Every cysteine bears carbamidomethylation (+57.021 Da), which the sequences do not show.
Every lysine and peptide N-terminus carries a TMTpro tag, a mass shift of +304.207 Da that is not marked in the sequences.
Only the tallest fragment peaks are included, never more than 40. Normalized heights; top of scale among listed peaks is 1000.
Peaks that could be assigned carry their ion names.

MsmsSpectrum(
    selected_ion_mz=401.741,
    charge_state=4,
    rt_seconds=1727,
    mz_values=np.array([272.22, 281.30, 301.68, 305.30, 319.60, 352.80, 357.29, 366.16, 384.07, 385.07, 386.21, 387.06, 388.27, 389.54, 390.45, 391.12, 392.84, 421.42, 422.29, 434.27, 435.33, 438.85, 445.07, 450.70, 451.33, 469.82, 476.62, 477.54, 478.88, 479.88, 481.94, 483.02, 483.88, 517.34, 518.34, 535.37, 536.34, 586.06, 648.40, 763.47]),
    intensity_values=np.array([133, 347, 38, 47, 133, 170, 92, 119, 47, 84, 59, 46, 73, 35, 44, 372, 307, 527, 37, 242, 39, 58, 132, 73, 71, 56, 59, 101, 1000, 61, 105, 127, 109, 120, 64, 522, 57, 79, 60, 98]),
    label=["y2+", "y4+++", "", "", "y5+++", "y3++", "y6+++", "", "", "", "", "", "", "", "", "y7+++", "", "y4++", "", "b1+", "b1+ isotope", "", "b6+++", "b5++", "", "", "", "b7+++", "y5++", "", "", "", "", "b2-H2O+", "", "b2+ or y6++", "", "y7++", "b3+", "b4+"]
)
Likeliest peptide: ETLDHKPR
Confidence: confident
Modified residues: only the fixed ones; Elemental formula: C58[13C]14H120N16[15N]4O20; Explained intensity: 71%; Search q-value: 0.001; Protein match: Dolichyl-diphosphooligosaccharide--protein glycosyltransferase subunit STT3B (STT3B, Q8TCJ2); Protein positions: 779-786; Protein's organism: Homo sapiens; Order not shown by the fragments: none

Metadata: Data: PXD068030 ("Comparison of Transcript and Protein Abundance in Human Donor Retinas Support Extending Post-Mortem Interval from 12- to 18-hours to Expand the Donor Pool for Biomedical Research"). Derived from Homo sapiens. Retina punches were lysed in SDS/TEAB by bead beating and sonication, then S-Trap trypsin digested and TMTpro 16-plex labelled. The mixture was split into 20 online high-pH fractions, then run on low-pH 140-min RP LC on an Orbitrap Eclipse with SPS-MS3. The sample: material: retina (macular punch inferior to fovea); mixed in multiplex: post-mortem interval 12 h and 18 h, 7 donors; fraction: high pH fraction 22% acetonitrile. Digestion: trypsin. Instrument used: Orbitrap Eclipse. Fragmentation used: CID. Expect fragment mass errors of up to 0.5 m/z.